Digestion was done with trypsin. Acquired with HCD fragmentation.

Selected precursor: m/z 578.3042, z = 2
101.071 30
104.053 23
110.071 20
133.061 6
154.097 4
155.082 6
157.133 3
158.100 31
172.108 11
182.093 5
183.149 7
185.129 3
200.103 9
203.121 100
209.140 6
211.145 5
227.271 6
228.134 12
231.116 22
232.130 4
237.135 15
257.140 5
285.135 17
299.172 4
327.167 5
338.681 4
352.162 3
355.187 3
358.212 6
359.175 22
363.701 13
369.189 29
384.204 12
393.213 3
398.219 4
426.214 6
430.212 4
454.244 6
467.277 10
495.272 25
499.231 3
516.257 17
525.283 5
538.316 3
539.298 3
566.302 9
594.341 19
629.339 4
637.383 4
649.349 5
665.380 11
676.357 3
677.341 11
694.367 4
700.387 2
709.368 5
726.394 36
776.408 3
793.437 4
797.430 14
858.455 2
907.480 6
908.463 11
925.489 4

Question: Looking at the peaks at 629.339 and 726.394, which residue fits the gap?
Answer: Difference 97.055, in line with proline (P) (residue mass 97.053).

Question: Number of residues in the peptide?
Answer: 10 residues long.

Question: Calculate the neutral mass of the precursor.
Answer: 1154.594 Da [(m/z − 1.00728) × 2].

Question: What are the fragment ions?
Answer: 101.071 = imm(Q), 104.053 = imm(M), 110.071 = imm(H), 133.061 = y1, 172.108 = int QA-CO, 183.149 = int PI-CO, 200.103 = int QA, 203.121 = a2, 209.140 = int HV-CO, 211.145 = int PI, 228.134 = int VQ, 231.116 = b2, 232.130 = y2, 237.135 = int HV, 257.140 = int FH-CO, 285.135 = int FH, 299.172 = int VQA, 352.162 = y3-NH3, 355.187 = y6-NH3++, 358.212 = int PIF, 359.175 = b3, 363.701 = y6++, 369.189 = y3, 384.204 = int FHV, 398.219 = int IFH, 430.212 = b4, 495.272 = int PIFH, 499.231 = y4-NH3, 516.257 = y4, 594.341 = int PIFHV, 629.339 = y5, 709.368 = y6-NH3, 726.394 = y6, 797.430 = y7, 908.463 = y8-NH3, 925.489 = y8

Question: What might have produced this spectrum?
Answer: MVQAPIFHVN
Reliability: 99%
Close rivals: none close

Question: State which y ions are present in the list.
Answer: y1, y2, y3, y4, y5, y6, y7 and y8.

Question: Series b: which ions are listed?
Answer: b2, b3 and b4.

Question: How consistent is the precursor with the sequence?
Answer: Theoretical m/z 578.3026; mass error +2.8 ppm.